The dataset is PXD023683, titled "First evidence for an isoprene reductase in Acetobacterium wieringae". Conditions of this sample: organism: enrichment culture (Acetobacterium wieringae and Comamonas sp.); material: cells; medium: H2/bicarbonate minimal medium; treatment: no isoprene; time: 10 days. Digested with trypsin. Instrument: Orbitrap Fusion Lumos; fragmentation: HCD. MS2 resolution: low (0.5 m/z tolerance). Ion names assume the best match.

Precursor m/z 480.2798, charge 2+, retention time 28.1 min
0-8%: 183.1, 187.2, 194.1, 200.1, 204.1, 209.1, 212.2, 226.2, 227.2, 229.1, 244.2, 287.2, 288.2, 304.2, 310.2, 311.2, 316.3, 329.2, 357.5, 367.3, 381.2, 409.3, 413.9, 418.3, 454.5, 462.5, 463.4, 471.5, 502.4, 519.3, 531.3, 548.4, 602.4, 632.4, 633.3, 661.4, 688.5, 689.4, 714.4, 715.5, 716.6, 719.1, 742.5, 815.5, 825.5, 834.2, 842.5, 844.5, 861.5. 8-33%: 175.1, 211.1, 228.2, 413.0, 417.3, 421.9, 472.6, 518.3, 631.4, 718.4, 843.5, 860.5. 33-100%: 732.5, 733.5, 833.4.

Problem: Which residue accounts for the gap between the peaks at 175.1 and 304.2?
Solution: Spacing 129.1 -> glutamate (E), residue mass 129.0.

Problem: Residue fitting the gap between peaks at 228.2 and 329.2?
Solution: The gap amounts to 101.0; the matching residue is threonine (T) at residue mass 101.0.

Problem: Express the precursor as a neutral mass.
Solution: It comes to 958.545 Da, via (m/z − 1.00728) × 2.

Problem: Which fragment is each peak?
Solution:
175.1  y1
200.1  a2
211.1  b2-NH3
228.2  b2
287.2  y2-NH3
304.2  y2
311.2  b3-H2O
329.2  b3
417.3  y3
418.3  y3 iso1
421.9  y7-H2O²⁺
518.3  y4
519.3  y4 iso1
631.4  y5
632.4  y5 iso1
714.4  y6-H2O
715.5  y6-NH3
716.6  y6-NH3 iso1
732.5  y6
733.5  y6 iso1
842.5  y7-H2O
843.5  y7-NH3
844.5  y7-NH3 iso1
860.5  y7
861.5  y7 iso1

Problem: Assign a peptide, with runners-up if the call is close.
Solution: VQTLTIER
Chance of being right: 99%